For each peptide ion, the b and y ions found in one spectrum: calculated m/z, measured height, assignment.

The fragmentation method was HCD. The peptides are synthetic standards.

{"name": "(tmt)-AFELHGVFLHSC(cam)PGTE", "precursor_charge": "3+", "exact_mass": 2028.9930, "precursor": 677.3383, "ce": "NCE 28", "mz": [148.060, 249.108, 403.182, 414.234, 442.745, 492.279, 563.213, 565.813, 577.318, 690.402, 690.885, 734.401, 787.304, 814.416, 891.453, 1203.546], "intensity": [16, 20, 100, 39, 40, 27, 12, 23, 23, 33, 19, 17, 9, 53, 12, 13], "assignment": ["y(1)", "y(2)", "y(4)", "b(5)^2", "b(6)^2", "b(7)^2", "y(5)", "b(8)^2", "b(3)", "b(4)", "b(10)^2", "b(11)^2", "y(7)", "b(12)^2", "b(14)^2", "y(11)"]}

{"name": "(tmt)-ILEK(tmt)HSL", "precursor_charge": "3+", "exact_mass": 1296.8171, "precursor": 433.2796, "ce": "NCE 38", "mz": [110.071, 132.102, 219.134, 343.254, 356.193, 456.338, 471.823, 478.292, 540.352, 585.381], "intensity": [62, 7, 8, 14, 3, 15, 100, 1, 7, 17], "assignment": ["imm H", "y(1)", "y(2)", "b(1)", "y(3)", "b(2)", "b(4)^2", "y(6)^2", "b(5)^2", "b(3)"]}

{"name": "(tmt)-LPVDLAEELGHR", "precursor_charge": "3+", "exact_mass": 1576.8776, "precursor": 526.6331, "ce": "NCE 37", "mz": [175.119, 241.645, 312.178, 343.254, 369.199, 370.688, 406.206, 440.307, 482.283, 539.375, 611.326, 654.402, 740.369, 767.486, 811.406, 838.524, 924.490, 967.566, 1039.517, 1096.609], "intensity": [13, 3, 2, 34, 23, 1, 3, 3, 22, 12, 24, 100, 34, 22, 25, 9, 4, 4, 4, 3], "assignment": ["y(1)", "y(4)^2", "y(2)", "b(1)", "y(3)", "y(6)^2", "y(7)^2", "b(2)", "y(4)", "b(3)", "y(5)", "b(4)", "y(6)", "b(5)", "y(7)", "b(6)", "y(8)", "b(7)", "y(9)", "b(8)"]}

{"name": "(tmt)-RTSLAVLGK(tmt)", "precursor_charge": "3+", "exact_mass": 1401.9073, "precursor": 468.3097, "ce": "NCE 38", "mz": [193.639, 244.163, 287.679, 344.221, 358.747, 376.276, 379.740, 386.271, 429.274, 433.297, 485.816, 487.319, 514.327, 546.381, 574.351, 645.450, 687.435, 716.487, 758.472, 857.541, 970.625, 1027.646], "intensity": [2, 2, 8, 8, 1, 16, 42, 2, 29, 100, 9, 1, 3, 58, 2, 11, 5, 5, 20, 9, 2, 1], "assignment": ["b(1)^2", "b(2)^2", "b(3)^2", "b(4)^2", "y(5)^2", "y(1)", "b(5)^2", "b(1)", "b(6)^2", "y(2)", "b(7)^2", "b(2)", "b(8)^2", "y(3)", "b(3)", "y(4)", "b(4)", "y(5)", "b(5)", "b(6)", "b(7)", "b(8)"]}

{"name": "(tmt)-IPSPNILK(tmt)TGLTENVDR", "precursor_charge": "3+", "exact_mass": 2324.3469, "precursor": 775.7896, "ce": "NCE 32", "mz": [175.119, 343.254, 503.257, 661.434, 681.383, 711.958, 737.925, 738.435, 797.011, 900.015, 903.453, 912.056, 992.057, 1004.501, 1076.125], "intensity": [30, 87, 9, 13, 4, 4, 4, 9, 4, 13, 4, 4, 100, 4, 17], "assignment": ["y(1)", "b(1)", "y(4)", "b(8)^2", "y(10)^2", "b(9)^2", "y(11)^2", "b(5)", "b(11)^2", "y(14)^2", "y(8)", "b(13)^2", "y(16)^2", "y(9)", "b(16)^2"]}

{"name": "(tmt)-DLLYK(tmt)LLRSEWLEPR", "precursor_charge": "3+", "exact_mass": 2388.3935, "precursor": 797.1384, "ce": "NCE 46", "mz": [175.119, 272.172, 345.197, 458.281, 514.298, 546.347, 571.365, 602.889, 659.431, 700.378, 734.429, 737.482, 845.519, 938.558, 1091.687], "intensity": [50, 100, 32, 15, 1, 5, 11, 5, 5, 4, 5, 1, 3, 2, 1], "assignment": ["y(1)", "y(2)", "b(1)", "b(2)", "y(4)", "b(5)^2", "b(3)", "b(6)^2", "b(7)^2", "y(5)", "b(4)", "b(8)^2", "b(10)^2", "b(11)^2", "b(5)"]}

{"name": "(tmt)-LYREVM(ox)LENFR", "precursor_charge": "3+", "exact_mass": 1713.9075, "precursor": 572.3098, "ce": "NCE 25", "mz": [175.119, 322.187, 331.713, 339.682, 343.254, 396.234, 413.200, 436.230, 445.768, 462.734, 506.318, 519.286, 565.273, 575.828, 640.350, 678.357, 686.838, 697.371, 770.905, 825.392, 924.461, 1053.503], "intensity": [71, 13, 34, 4, 14, 32, 15, 53, 14, 8, 11, 25, 37, 16, 90, 44, 18, 100, 82, 34, 6, 8], "assignment": ["y(1)", "y(2)", "b(3)^2", "y(5)^2", "b(1)", "b(4)^2", "y(6)^2", "y(3)", "b(5)^2", "y(7)^2", "b(2)", "b(6)^2", "y(4)", "b(7)^2", "b(8)^2", "y(5)", "y(10)^2", "b(9)^2", "b(10)^2", "y(6)", "y(7)", "y(8)"]}

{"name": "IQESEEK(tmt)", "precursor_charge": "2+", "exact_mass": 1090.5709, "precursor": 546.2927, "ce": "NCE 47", "mz": [242.150, 376.276, 505.318, 634.361, 721.393, 850.436], "intensity": [44, 100, 71, 21, 52, 34], "assignment": ["b(2)", "y(1)", "y(2)", "y(3)", "y(4)", "y(5)"]}

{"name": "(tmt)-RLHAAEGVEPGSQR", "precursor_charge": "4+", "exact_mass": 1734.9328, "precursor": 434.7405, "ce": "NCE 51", "mz": [175.119, 193.639, 250.181, 272.646, 303.178, 318.711, 322.189, 337.167, 354.229, 386.271, 389.748, 390.210, 447.231, 454.269, 482.780, 499.355, 544.284, 636.414, 707.451, 778.489, 907.531, 964.553], "intensity": [64, 13, 4, 7, 12, 100, 5, 2, 76, 27, 49, 15, 98, 50, 28, 14, 63, 15, 8, 5, 9, 5], "assignment": ["y(1)", "b(1)^2", "b(2)^2", "y(5)^2", "y(2)", "b(3)^2", "b(7)^3", "y(6)^2", "b(4)^2", "b(1)", "b(5)^2", "y(3)", "y(4)", "b(6)^2", "b(7)^2", "b(2)", "y(5)", "b(3)", "b(4)", "b(5)", "b(6)", "b(7)"]}

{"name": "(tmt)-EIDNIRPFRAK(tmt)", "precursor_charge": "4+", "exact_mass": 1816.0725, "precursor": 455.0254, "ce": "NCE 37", "mz": [283.183, 302.211, 359.213, 372.912, 375.745, 376.276, 410.926, 424.271, 447.313, 449.268, 457.596, 472.297, 485.780, 486.963, 534.306, 587.324, 615.885, 673.399, 701.367, 729.941, 814.451], "intensity": [4, 4, 43, 7, 7, 24, 89, 100, 35, 2, 11, 35, 20, 20, 2, 93, 2, 7, 39, 4, 9], "assignment": ["y(5)^3", "y(3)^2", "b(1)", "y(7)^3", "y(4)^2", "y(1)", "y(8)^3", "y(5)^2", "y(2)", "y(9)^3", "b(9)^3", "b(2)", "b(6)^2", "y(10)^3", "b(7)^2", "b(3)", "y(8)^2", "y(9)^2", "b(4)", "y(10)^2", "b(5)"]}

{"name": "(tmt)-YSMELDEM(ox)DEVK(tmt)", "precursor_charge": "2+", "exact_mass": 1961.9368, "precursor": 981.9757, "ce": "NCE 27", "mz": [376.276, 393.234, 475.344, 480.266, 604.387, 611.306, 612.305, 719.414, 740.349, 853.433, 866.449, 968.460, 995.492, 1097.502, 1110.519, 1223.603, 1352.645, 1359.565, 1488.607, 1570.718, 1587.676], "intensity": [86, 45, 38, 24, 92, 22, 3, 13, 50, 29, 13, 100, 47, 17, 15, 11, 6, 26, 7, 9, 8], "assignment": ["y(1)", "b(1)", "y(2)", "b(2)", "y(3)", "b(3)", "y(8)^2", "y(4)", "b(4)", "b(5)", "y(5)", "b(6)", "y(6)", "b(7)", "y(7)", "y(8)", "y(9)", "b(9)", "b(10)", "y(11)", "b(11)"]}

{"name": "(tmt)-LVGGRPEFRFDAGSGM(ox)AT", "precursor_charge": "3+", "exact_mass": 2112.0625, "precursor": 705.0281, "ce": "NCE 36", "mz": [120.066, 191.103, 338.138, 343.254, 356.737, 442.323, 469.785, 499.344, 543.319, 556.366, 610.250, 621.369, 694.904, 712.467, 752.417, 816.446, 859.962, 888.473, 961.991, 1401.610], "intensity": [38, 24, 3, 36, 100, 20, 30, 11, 8, 14, 2, 6, 5, 3, 23, 3, 3, 17, 3, 2], "assignment": ["y(1)", "y(2)", "y(3)", "b(1)", "b(5)^2", "b(2)", "b(7)^2", "b(3)", "b(8)^2", "b(4)", "y(7)", "b(9)^2", "b(10)^2", "b(5)", "b(11)^2", "b(13)^2", "b(14)^2", "b(15)^2", "b(16)^2", "y(13)"]}

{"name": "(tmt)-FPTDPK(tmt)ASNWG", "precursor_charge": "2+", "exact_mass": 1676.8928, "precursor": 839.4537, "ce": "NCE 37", "mz": [262.119, 377.239, 474.291, 494.774, 572.842, 575.339, 608.361, 651.338, 690.366, 708.898, 801.938, 891.489, 988.541, 1103.568, 1204.616, 1301.669], "intensity": [3, 100, 3, 1, 9, 4, 6, 3, 89, 13, 3, 3, 76, 3, 2, 15], "assignment": ["y(2)", "b(1)", "b(2)", "y(7)^2", "b(6)^2", "b(3)", "b(7)^2", "y(10)^2", "b(4)", "b(9)^2", "b(10)^2", "y(6)", "y(7)", "y(8)", "y(9)", "y(10)"]}